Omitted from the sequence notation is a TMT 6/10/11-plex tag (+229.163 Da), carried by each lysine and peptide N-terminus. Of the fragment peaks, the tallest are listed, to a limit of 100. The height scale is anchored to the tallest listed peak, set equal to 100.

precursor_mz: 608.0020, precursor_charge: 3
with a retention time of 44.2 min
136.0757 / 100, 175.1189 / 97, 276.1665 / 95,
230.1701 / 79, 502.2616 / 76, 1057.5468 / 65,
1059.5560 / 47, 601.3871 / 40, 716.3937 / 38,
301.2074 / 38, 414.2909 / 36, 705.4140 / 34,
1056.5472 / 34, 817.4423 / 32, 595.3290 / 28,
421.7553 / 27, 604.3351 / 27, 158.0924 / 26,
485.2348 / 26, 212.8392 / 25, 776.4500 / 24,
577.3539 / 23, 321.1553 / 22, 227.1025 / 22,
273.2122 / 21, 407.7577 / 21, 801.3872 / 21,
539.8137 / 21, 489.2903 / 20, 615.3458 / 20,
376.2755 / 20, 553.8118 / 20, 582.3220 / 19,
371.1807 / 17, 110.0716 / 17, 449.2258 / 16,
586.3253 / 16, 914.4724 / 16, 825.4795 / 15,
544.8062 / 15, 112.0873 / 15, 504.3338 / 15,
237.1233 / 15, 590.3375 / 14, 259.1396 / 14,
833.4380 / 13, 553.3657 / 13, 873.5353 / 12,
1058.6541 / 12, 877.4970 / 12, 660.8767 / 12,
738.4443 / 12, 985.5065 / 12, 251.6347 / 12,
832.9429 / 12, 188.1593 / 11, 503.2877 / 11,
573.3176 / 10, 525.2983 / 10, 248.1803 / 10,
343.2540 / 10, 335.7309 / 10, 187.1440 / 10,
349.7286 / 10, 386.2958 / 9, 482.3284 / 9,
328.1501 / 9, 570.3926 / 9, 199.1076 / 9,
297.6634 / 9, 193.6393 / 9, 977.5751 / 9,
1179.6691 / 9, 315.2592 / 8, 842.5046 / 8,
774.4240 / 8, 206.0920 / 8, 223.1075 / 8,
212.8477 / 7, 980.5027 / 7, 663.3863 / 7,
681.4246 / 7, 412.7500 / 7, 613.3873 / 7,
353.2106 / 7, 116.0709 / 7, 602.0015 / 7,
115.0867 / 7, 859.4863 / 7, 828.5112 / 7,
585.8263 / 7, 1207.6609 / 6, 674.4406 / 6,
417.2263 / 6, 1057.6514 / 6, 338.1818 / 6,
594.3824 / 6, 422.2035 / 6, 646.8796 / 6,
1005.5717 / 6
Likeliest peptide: RLAQGSYTTLPETR
Probability: 99%
Other candidates: none
Formula: C76[13C]4H133N22[15N]O25 | Theoretical neutral mass: 1820.9948 Da | Matched intensity: 50% | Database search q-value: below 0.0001 | Source protein: Nebulin (NEB, F6U1P4)
Interpreted peaks:
| m/z | ion |
|---|---|
| 175.1189 | y1 |
| 276.1665 | y2 |
| 502.2616 | y4 |
| 251.6347 | y4^2 |
| 615.3458 | y5 |
| 716.3937 | y6 |
| 817.4423 | y7 |
| 980.5027 | y8 |
| 193.6393 | b1^2 |
| 570.3926 | b3 |
| 349.7286 | b4^2 |
| 842.5046 | b6 |
| 421.7553 | b6^2 |
| 1005.5717 | b7 |
| 503.2877 | b7^2 |
| 553.8118 | b8^2 |
| 1207.6609 | b9 |
| 604.3351 | b9^2 |
| 660.8767 | b10^2 |
| 158.0924 | y1-NH3 |
| 259.1396 | y2-NH3 |
| 485.2348 | y4-NH3 |
| 482.3284 | b2-NH3 |
| 553.3657 | b3-NH3 |
| 681.4246 | b4-NH3 |
| 738.4443 | b5-NH3 |
| 825.4795 | b6-NH3 |
| 412.7500 | b6-H2O^2 |
| 544.8062 | b8-H2O^2 |
| 595.3290 | b9-H2O^2 |
| 977.5751 | a7 |
| 1179.6691 | a9 |
| 602.0015 | parent-H2O^3 |
| 199.1076 | PE-CO internal |
| 227.1025 | PE internal |
| 328.1501 | PET internal |
| 112.0873 | immonium R-NH3 |
| 136.0757 | immonium Y |
| 230.1701 | tag ion |

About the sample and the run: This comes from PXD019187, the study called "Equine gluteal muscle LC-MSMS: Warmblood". Sample from Equus caballus. Conditions of this sample: strain: Warmblood; material: gluteus medius muscle; mixed groups: myofibrillar myopathy and control horses in one TMT10 set; extract: RIPA buffer protein extract, tryptic peptides. The proteins were cleaved with trypsin. What were the spectra measured on? Q Exactive HF.